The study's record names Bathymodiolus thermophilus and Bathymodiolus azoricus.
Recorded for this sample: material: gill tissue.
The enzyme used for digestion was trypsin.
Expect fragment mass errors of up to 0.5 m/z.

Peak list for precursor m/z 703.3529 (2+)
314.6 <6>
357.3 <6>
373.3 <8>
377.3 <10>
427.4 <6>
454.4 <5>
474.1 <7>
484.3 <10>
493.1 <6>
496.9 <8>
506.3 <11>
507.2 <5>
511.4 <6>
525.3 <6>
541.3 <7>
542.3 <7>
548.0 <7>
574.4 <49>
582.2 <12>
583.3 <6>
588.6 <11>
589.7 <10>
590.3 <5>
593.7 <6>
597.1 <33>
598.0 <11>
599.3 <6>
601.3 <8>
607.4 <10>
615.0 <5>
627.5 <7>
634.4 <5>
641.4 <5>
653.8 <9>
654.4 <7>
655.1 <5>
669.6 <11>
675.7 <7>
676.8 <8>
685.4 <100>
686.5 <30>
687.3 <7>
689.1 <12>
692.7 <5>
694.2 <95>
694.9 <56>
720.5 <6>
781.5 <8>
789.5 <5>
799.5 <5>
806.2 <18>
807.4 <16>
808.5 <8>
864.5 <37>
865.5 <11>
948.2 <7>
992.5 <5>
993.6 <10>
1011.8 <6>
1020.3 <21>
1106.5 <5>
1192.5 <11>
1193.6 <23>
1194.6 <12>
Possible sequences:
  VLSNQGSLTEAMR | 90%
Formula: C57H100N18O21S
Calculated monoisotopic mass: 1404.7031 Da
Error: -8.4 ppm
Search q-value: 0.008
Measured neutral mass: 1404.691 Da
Residues the ladder does not order: A11-R13
Identified fragments:
mz,ion
377.3,y3
496.9,y9(2+)
506.3,y4
525.3,b5-NH3
542.3,b5
590.3,y5-NH3
597.1,y11(2+)
599.3,b6
607.4,y5
653.8,y12(2+)
694.2,precursor-H2O(2+)
720.5,y6
781.5,b8-H2O
789.5,y7-H2O
799.5,b8
807.4,y7
808.5,y7 13C
864.5,y8
865.5,y8 13C
992.5,y9
1106.5,y10
1193.6,y11
1194.6,y11 13C